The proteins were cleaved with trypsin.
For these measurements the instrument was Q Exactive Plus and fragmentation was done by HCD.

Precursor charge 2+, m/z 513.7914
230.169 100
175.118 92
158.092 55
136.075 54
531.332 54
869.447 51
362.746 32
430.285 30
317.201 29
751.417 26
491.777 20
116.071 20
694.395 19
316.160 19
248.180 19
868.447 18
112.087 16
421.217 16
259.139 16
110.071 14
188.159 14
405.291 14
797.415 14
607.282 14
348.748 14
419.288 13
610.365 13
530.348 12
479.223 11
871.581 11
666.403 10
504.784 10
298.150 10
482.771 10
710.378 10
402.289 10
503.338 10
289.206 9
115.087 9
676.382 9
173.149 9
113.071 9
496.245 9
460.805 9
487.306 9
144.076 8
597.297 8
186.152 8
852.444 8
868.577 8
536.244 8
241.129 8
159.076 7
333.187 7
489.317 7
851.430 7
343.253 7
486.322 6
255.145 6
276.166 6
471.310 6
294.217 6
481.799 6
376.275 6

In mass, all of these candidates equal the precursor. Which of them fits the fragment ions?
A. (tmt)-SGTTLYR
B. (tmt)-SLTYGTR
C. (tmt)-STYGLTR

Candidate B: (tmt)-SLTYGTR. Matched b and y ion counts: 3 for A, 11 for B and 5 for C.

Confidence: confident, 99%
Peak assignments:
y1: 175.118
y2: 276.166
y3: 333.187
y4: 496.245
y5: 597.297
y6: 710.378
b1: 317.201
b2: 430.285
b3: 531.332
b4: 694.395
b5: 751.417
y1-NH3: 158.092
y2-NH3: 259.139
y3-NH3: 316.160
y4-NH3: 479.223
b4-H2O: 676.382
a1: 289.206
a2: 402.289
a3: 503.338
a4: 666.403
precursor-H2O²⁺: 504.784
internal-GT: 159.076
imm R-NH3: 112.087
imm Y: 136.075
cleaved tag: 230.169